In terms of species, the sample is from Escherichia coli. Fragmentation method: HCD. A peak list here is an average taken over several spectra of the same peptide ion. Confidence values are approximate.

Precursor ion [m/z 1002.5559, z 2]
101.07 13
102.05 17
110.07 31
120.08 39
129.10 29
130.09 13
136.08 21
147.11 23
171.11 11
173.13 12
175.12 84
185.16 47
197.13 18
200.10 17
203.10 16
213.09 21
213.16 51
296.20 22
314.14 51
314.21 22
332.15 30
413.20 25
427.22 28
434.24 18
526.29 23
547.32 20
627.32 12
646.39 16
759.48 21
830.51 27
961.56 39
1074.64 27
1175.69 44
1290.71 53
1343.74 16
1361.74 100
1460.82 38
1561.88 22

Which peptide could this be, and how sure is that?
  VLTETVADTLMALVLSTAR | 0.99

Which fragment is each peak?
1361.74 y13; 175.12 y1; 1290.71 y12; 314.14 int TET-H2O; 213.16 b2; 185.16 a2; 1175.69 y11; 961.56 y9; 1460.82 y14; 332.15 int TET; 830.51 y8; 1074.64 y10; 526.29 b5-H2O; 314.21 b3; 1561.88 y15; 296.20 b3-H2O; 759.48 y7; 547.32 y5; 434.24 y4; 102.05 immonium E; 646.39 y6; 1343.74 y13-H2O; 171.11 int VA